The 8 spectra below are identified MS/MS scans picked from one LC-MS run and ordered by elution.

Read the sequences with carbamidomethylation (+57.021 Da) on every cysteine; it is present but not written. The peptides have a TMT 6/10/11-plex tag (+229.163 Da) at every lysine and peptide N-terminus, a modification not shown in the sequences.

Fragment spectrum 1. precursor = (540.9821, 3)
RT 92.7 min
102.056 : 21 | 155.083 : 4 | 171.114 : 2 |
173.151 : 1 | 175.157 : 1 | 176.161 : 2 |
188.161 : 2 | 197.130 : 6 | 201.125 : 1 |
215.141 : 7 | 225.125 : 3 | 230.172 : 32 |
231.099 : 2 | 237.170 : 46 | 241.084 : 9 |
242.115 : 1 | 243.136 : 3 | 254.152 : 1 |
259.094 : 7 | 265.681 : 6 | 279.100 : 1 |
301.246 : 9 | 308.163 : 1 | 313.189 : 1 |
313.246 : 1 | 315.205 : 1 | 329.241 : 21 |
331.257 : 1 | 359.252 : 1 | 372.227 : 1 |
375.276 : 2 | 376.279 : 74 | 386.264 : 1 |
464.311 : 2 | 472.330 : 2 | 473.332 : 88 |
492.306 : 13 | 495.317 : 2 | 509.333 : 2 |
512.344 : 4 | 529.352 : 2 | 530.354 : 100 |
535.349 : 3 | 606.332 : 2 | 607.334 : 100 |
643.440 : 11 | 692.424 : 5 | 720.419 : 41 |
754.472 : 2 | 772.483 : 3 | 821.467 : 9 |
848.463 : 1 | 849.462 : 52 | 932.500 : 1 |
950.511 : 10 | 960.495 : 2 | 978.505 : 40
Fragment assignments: 607.334 [b3] | 530.354 [y3] | 473.332 [y2] | 376.279 [y1] | 849.462 [b5] | 237.170 [y2 2+] | 720.419 [b4] | 978.505 [b6] | 230.172 [whole tag] | 329.241 [b1] | 102.056 [imm(E)] | 492.306 [b2] | 643.440 [y4] | 950.511 [a6] | 301.246 [a1] | 821.467 [a5] | 241.084 [EE-H2O internal] | 259.094 [EE internal] | 215.141 [LE-CO internal] | 265.681 [y3 2+] | 692.424 [a4] | 512.344 [y3-H2O] | 155.083 [GP internal] | 243.136 [LE internal] | 225.125 [LE-H2O internal] | 772.483 [y5] | 464.311 [a2] | 960.495 [b6-H2O] | 754.472 [y5-H2O] | 231.099 [EE-CO internal] | 171.114 [IG internal] | 359.252 [y1-NH3] | 279.100 [YD internal]
Rank 1: VYDLEEIGPK, probability 99%
PTMs: only the fixed ones; Chemical formula: C69[13C]8H123N13[15N]2O22; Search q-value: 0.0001

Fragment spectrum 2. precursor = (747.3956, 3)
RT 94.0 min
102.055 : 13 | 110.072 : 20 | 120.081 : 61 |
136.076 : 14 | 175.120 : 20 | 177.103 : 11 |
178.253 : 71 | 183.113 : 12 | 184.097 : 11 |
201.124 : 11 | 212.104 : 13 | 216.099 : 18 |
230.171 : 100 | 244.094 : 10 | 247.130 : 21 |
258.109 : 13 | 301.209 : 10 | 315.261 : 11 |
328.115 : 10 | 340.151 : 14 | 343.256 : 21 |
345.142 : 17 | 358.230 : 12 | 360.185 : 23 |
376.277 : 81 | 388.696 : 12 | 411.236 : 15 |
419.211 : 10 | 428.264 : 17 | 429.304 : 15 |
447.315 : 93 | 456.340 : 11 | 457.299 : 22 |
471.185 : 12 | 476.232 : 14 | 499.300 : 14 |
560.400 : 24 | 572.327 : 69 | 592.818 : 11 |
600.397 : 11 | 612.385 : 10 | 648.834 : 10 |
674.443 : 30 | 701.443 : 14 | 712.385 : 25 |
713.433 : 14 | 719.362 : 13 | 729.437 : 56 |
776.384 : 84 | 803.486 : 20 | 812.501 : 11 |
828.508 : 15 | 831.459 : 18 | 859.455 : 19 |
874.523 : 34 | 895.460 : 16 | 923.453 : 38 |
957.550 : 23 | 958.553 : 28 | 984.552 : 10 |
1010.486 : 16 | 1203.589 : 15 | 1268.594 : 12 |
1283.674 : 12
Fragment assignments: 230.171 [whole tag] | 447.315 [y2] | 776.384 [b6] | 376.277 [y1] | 572.327 [b4] | 120.081 [imm(F)] | 923.453 [b7] | 874.523 [y6] | 674.443 [y4] | 712.385 [b6-CH4SO] | 560.400 [y3] | 457.299 [b3] | 803.486 [y5] | 859.455 [b7-CH4SO] | 216.099 [SQ internal] | 345.142 [SQE internal] | 1010.486 [b8] | 895.460 [a7] | 429.304 [a3] | 1203.589 [b10-CH4SO] | 258.109 [QE internal] | 102.055 [imm(E)] | 719.362 [b5] | 358.230 [b2] | 244.094 [EN internal] | 301.209 [b1]
Rank 1: AGVDM(+15.99)GFSQEVAENLAK, probability 99%
PTMs: oxidation on M5; Chemical formula: C91[13C]8H160N22[15N]2O32S; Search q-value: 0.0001
Likely also present: ILSGEVEPNSGDVTIAPGVR (3+, m/z 747.08): 175.120 [y1] | 428.264 [y4] | 456.340 [b2] | 499.300 [y5] | 600.397 [b4] | 612.385 [y6] | 713.433 [y7] | 729.437 [b5] | 812.501 [y8] | 828.508 [b6] | 957.550 [b7] | 984.552 [y10]

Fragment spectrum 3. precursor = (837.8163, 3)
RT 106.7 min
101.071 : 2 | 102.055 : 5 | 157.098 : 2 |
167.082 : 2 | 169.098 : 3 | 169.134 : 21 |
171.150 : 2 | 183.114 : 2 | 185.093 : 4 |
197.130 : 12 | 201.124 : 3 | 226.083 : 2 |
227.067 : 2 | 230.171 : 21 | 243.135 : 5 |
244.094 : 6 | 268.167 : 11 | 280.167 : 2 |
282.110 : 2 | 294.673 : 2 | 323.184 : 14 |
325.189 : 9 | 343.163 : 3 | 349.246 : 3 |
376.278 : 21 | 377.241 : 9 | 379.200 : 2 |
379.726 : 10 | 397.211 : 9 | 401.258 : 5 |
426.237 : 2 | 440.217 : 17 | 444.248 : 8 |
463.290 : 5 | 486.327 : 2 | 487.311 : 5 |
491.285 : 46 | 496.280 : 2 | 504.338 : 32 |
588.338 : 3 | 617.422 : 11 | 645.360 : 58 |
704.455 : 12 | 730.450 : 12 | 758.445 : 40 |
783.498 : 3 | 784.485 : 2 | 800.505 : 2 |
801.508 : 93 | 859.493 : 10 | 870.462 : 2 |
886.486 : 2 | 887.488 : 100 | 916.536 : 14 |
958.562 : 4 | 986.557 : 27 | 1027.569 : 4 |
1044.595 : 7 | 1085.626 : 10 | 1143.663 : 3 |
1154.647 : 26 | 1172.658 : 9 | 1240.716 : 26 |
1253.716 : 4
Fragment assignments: 887.488 [b6] | 801.508 [y5] | 645.360 [b4] | 491.285 [b2] | 758.445 [b5] | 504.338 [y2] | 986.557 [b7] | 1154.647 [b9-H2O] | 1240.716 [y9] | 169.134 [VP-CO internal] | 230.171 [whole tag] | 376.278 [y1] | 440.217 [PVQD internal] | 916.536 [y6] | 730.450 [a5] | 197.130 [VP internal] | 704.455 [y4] | 617.422 [y3] | 268.167 [PGL internal] | 1085.626 [b8] | 859.493 [a6] | 377.241 [b1] | 325.189 [PVQ internal] | 1172.658 [b9] | 397.211 [PGLE internal] | 1044.595 [y7] | 244.094 [QD internal] | 243.135 [LE internal] | 487.311 [y2-NH3] | 401.258 [y5 2+] | 463.290 [a2] | 102.055 [imm(E)] | 1027.569 [y7-NH3] | 185.093 [PS internal] | 1253.716 [b10-H2O] | 958.562 [a7] | 201.124 [SI internal] | 783.498 [y5-H2O] | 343.163 [VQD internal] | 349.246 [a1] | 1143.663 [y8] | 588.338 [b3] | 183.114 [SI-H2O internal] | 496.280 [PGLEV internal] | 486.327 [y2-H2O] | 870.462 [b6-NH3] | 167.082 [PS-H2O internal] | 784.485 [y5-NH3] | 426.237 [PSIQ internal] | 101.071 [imm(Q)] | 157.098 [PS-CO internal]
Rank 1: FNPGLEVVSVPVQDPSIQK, probability 99%
PTMs: only the fixed ones; Chemical formula: C109[13C]8H189N25[15N]2O33; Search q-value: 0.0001

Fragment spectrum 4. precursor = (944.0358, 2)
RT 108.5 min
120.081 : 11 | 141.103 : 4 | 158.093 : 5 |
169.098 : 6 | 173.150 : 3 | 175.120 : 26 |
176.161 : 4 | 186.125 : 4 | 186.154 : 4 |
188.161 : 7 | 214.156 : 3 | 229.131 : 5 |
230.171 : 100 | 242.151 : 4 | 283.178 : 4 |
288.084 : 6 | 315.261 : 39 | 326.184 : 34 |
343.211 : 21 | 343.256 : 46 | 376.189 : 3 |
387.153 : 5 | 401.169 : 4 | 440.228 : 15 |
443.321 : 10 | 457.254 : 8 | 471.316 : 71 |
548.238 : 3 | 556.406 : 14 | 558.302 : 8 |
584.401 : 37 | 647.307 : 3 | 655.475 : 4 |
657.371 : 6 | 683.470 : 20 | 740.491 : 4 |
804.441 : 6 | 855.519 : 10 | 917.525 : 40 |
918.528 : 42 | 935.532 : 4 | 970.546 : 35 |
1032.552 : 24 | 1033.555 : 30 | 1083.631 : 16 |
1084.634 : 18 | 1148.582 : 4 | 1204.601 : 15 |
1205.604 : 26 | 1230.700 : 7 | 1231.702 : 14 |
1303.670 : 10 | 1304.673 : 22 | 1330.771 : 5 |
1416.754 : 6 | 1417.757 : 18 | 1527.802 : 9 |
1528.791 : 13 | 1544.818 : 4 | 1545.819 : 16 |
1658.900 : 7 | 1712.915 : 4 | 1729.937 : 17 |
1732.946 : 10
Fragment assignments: 230.171 [whole tag] | 471.316 [b2] | 343.256 [b1] | 918.528 [y8 13C] | 917.525 [y8] | 315.261 [a1] | 584.401 [b3] | 970.546 [b7] | 326.184 [y3-NH3] | 1033.555 [y9 13C] | 175.120 [y1] | 1032.552 [y9] | 343.211 [y3] | 683.470 [b4] | 1084.634 [b8 13C] | 1083.631 [b8] | 1204.601 [y11] | 440.228 [y4-NH3] | 556.406 [a3] | 120.081 [imm(F)] | 855.519 [b6] | 1303.670 [y12] | 443.321 [a2] | 1527.802 [y14-NH3] | 457.254 [y4] | 558.302 [y5] | 1230.700 [b9] | 657.371 [y6] | 169.098 [PA internal] | 288.084 [GDD internal] | 804.441 [y7] | 1416.754 [y13] | 387.153 [VGDD internal] | 229.131 [y2-NH3] | 158.093 [y1-NH3] | 242.151 [QL internal] | 401.169 [GDDL internal] | 740.491 [b5] | 141.103 [PA-CO internal] | 655.475 [a4] | 1544.818 [y14] | 214.156 [QL-CO internal] | 376.189 [DLF internal]
Rank 1: IQLVGDDLFVTNPAR, probability 99%
PTMs: only the fixed ones; Chemical formula: C82[13C]4H140N21[15N]O25; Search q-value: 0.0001

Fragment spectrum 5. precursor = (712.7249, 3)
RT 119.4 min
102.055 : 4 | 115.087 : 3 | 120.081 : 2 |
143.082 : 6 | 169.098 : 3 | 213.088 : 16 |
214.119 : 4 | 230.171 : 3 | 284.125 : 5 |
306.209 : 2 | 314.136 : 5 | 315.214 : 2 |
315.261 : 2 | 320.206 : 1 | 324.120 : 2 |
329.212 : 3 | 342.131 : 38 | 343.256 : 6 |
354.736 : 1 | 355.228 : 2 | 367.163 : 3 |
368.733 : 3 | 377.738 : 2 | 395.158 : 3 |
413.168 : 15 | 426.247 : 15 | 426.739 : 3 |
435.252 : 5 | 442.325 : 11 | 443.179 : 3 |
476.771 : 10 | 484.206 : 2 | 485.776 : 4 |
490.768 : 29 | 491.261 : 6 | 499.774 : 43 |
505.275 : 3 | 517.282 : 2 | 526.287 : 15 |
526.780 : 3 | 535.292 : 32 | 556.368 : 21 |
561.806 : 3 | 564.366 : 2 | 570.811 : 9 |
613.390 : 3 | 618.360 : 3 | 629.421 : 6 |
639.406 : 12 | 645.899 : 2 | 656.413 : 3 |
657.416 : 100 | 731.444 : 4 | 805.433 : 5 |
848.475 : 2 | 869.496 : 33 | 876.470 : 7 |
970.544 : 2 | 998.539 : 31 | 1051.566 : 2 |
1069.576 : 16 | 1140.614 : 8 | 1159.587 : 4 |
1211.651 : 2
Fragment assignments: 876.470 [b6] | 343.256 [b1] | 805.433 [b5] | 102.055 [imm(E)] | 1159.587 [b9] | 731.444 [y7] | 505.275 [y5] | 230.171 [whole tag] | 618.360 [y6] | 848.475 [a6] | 120.081 [imm(F)] | 315.261 [a1]
Rank 1: LFEEGAPADFVLIGATTR, probability 90%
PTMs: only the fixed ones; Chemical formula: C95[13C]4H155N22[15N]O29; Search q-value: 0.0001

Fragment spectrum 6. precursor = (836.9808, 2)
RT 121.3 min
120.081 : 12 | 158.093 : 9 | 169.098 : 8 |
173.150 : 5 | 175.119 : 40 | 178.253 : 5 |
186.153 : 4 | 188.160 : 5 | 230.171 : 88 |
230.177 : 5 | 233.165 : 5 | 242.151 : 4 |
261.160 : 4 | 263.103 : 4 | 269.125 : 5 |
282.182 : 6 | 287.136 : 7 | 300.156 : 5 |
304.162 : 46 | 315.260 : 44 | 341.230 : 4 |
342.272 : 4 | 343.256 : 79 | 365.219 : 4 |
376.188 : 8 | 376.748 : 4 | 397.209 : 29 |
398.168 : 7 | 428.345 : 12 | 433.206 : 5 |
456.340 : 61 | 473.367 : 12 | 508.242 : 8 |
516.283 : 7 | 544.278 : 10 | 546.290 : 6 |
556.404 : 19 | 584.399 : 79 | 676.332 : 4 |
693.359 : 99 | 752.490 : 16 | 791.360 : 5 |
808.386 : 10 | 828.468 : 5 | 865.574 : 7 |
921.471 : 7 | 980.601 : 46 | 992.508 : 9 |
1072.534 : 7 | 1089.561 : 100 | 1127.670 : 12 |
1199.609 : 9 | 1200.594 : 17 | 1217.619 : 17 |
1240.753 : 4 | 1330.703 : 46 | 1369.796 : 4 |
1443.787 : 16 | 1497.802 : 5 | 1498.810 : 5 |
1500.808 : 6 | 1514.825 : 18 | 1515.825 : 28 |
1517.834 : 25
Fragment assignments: 1089.561 [y9] | 693.359 [y5] | 230.171 [whole tag] | 584.399 [b3] | 343.256 [b1] | 456.340 [b2] | 1330.703 [y11] | 980.601 [b7] | 304.162 [y2] | 315.260 [a1] | 175.119 [y1] | 397.209 [PALD internal] | 556.404 [a3] | 1217.619 [y10] | 1200.594 [y10-NH3] | 752.490 [b5] | 120.081 [imm(F)] | 428.345 [a2] | 1127.670 [b8] | 544.278 [PALDF internal] | 808.386 [y6] | 992.508 [y8] | 158.093 [y1-NH3] | 1199.609 [y10-H2O] | 169.098 [PA internal] | 376.188 [LDF internal] | 287.136 [y2-NH3] | 1072.534 [y9-NH3] | 921.471 [y7] | 865.574 [b6] | 546.290 [y4] | 282.182 [PAL internal] | 233.165 [FL-CO internal] | 433.206 [y3] | 300.156 [ALD internal] | 828.468 [precursor-NH3 2+] | 791.360 [y6-NH3] | 242.151 [LQ internal] | 261.160 [FL internal] | 676.332 [y5-NH3] | 1369.796 [b10] | 1240.753 [b9] | 263.103 [DF internal]
Rank 1: LLQPALDFLEER, probability 99%
PTMs: only the fixed ones; Chemical formula: C74[13C]4H126N17[15N]O22; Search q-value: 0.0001

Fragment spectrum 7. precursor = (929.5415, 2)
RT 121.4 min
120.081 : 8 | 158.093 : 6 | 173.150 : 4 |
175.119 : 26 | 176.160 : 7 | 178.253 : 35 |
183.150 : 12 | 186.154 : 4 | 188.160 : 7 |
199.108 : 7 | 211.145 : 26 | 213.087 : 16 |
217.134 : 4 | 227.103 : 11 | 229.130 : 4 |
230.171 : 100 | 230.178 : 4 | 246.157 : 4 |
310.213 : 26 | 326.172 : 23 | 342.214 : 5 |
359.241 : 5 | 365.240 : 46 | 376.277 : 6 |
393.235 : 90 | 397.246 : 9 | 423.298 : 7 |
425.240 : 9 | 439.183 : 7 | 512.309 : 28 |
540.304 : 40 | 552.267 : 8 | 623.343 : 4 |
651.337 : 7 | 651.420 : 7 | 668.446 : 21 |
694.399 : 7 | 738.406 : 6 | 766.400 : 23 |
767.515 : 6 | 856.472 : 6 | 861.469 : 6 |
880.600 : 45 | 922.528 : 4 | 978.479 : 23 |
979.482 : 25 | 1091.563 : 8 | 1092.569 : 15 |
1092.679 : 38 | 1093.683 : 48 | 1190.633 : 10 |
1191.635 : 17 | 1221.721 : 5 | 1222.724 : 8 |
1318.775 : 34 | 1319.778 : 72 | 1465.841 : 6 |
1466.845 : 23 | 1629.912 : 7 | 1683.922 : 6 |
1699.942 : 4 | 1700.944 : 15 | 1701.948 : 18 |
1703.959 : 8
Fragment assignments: 230.171 [whole tag] | 393.235 [b1] | 1093.683 [y10 13C] | 365.240 [a1] | 880.600 [y8] | 540.304 [b2] | 1092.679 [y10] | 1318.775 [y12] | 512.309 [a2] | 211.145 [PL internal] | 310.213 [LVP internal] | 175.119 [y1] | 979.482 [b6 13C] | 978.479 [b6] | 766.400 [b4] | 326.172 [PDL internal] | 668.446 [y6] | 213.087 [PD internal] | 183.150 [PL-CO internal] | 227.103 [PE internal] | 1190.633 [b8] | 425.240 [PDLV internal] | 1091.563 [b7] | 120.081 [imm(F)] | 552.267 [PEPDL internal] | 651.420 [y6-NH3] | 423.298 [LVPL internal] | 199.108 [PE-CO internal] | 651.337 [PEPDLV internal] | 439.183 [PEPD internal] | 1465.841 [y13] | 767.515 [y7] | 158.093 [y1-NH3] | 738.406 [a4] | 359.241 [y3] | 342.214 [y3-NH3] | 1221.721 [y11] | 229.130 [y2-NH3] | 246.157 [y2]
Rank 1: YFPEPDLVPLVIAR, probability 99%
PTMs: only the fixed ones; Chemical formula: C87[13C]4H141N18[15N]O22; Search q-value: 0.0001

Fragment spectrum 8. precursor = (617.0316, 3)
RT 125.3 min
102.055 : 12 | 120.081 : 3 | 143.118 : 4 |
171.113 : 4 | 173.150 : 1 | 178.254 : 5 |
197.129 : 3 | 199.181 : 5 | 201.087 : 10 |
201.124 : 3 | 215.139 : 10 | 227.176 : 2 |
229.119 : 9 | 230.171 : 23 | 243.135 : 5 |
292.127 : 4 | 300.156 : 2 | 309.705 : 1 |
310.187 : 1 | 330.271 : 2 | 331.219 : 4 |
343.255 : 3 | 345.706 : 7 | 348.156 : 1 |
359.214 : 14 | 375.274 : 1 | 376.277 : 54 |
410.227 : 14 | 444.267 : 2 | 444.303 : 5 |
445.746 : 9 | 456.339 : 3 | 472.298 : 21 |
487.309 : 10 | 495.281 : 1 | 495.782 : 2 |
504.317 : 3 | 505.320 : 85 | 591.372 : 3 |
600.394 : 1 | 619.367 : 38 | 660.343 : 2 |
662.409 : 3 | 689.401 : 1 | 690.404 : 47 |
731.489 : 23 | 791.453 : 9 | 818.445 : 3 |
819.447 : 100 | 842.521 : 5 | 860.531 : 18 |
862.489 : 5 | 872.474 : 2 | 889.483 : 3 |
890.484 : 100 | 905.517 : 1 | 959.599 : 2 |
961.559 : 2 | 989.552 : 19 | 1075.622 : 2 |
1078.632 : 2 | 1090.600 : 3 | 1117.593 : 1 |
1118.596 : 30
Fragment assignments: 819.447 [b5] | 890.484 [b6] | 505.320 [y2] | 376.277 [y1] | 690.404 [b4] | 619.367 [b3] | 1118.596 [b8] | 731.489 [y4] | 230.171 [whole tag] | 472.298 [b2] | 989.552 [b7] | 860.531 [y5] | 359.214 [b1] | 102.055 [imm(E)] | 215.139 [EI-CO internal] | 487.309 [y2-H2O] | 201.087 [AE internal] | 791.453 [a5] | 229.119 [VE internal] | 842.521 [y5-H2O] | 199.181 [IL-CO internal] | 862.489 [a6] | 243.135 [EI internal] | 444.303 [a2] | 171.113 [AV internal] | 143.118 [AV-CO internal] | 331.219 [a1] | 120.081 [imm(F)] | 662.409 [a4] | 591.372 [a3] | 201.124 [VE-CO internal] | 1090.600 [a8] | 300.156 [EAV internal] | 961.559 [a7] | 959.599 [y6] | 872.474 [b6-H2O] | 227.176 [IL internal] | 309.705 [y3 2+] | 689.401 [y10 2+] | 600.394 [y3-H2O] | 348.156 [FAE internal]
Rank 1: EIFAEAVEILEK, probability 99%
PTMs: only the fixed ones; Chemical formula: C80[13C]8H143N15[15N]2O25; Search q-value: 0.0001

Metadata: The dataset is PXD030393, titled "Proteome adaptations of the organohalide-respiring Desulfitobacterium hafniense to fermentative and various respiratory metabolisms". Sample species: Desulfitobacterium hafniense DCB-2. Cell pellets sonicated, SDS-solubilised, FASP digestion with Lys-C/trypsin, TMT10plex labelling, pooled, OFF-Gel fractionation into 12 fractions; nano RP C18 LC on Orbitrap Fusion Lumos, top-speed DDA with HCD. Sample conditions: strain: DCB-2; material: cells; extract: OFF-Gel peptide fraction; fraction: 01. Proteolysis was carried out with trypsin. Acquired on Orbitrap Fusion Lumos with HCD.